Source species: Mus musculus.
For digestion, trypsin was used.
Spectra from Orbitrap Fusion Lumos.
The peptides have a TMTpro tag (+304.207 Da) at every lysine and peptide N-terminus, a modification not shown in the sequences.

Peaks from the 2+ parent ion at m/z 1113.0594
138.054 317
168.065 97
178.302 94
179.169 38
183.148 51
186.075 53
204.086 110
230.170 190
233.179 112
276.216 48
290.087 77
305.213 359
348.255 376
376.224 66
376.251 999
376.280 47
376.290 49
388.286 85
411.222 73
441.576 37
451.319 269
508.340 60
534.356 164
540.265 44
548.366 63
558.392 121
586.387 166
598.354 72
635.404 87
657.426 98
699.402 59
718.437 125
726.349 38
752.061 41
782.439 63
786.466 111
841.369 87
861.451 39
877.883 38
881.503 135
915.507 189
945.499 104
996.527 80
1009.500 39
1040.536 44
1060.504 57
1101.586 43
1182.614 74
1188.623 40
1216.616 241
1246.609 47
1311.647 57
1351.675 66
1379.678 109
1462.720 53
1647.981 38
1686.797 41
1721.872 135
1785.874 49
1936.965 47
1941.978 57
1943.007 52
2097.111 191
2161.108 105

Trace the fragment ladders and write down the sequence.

The precursor's neutral mass is 2224.104 Da, given m/z 1113.0594 and charge 2+.

The y series is read from the C-terminus and starts from water plus a proton (19.018):
y1 451.319: +432.301 = K(+304.21)
y2 598.354: +147.035 = M(+15.99)
y3 699.402: +101.048 = T
y5 1009.500: +310.098 = tentatively M(+15.99) + Y, order unknown
Intact peptide (MH+) less the final y ion: 1215.61 = a gap (residues unknown)

The b ions, taken from the N-terminus, build up from a proton (1.007):
b1 376.251: +375.244 = A with the terminal +304.21
b3 586.387: +210.136 = tentatively L/I + P, order unknown
b4 657.426: +71.039 = A
b5 786.466: +129.040 = E
b6 915.507: +129.041 = E
b7 1101.586: +186.079 = W
b8 1216.616: +115.030 = D
b9 1379.678: +163.062 = Y

From b 1379.678, y 699.402 and the neutral mass: 147.04 = M(+15.99)

These steps get as far as A(210.136 Da)AEEWDYM(ox)TM(ox)K, leaving the gaps open.

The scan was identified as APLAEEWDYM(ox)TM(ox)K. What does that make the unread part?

210.136 Da is PL, whose residues add up to 210.137.
The peptide's calculated mass is 2224.104 Da.

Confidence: very strong
Matched peaks: {"b1": 376.25, "a1": 348.26, "intact tag": 305.21, "y1": 451.32, "b8": 1216.62, "b6": 915.51, "b3": 586.39, "y2-CH4SO": 534.36, "a3": 558.39, "b5": 786.47, "b9": 1379.68, "y5-CH4SO": 945.50, "b4": 657.43, "y3-CH4SO": 635.40, "int PLAE": 411.22, "y2": 598.35, "a9": 1351.68, "y4-CH4SO": 782.44, "y3": 699.40, "b10-CH4SO": 1462.72, "y12-CH4SO": 1785.87, "y7-CH4SO": 1246.61, "int PLAEE": 540.27, "b7": 1101.59, "a8": 1188.62, "y5": 1009.50, "int PLAEEW": 726.35}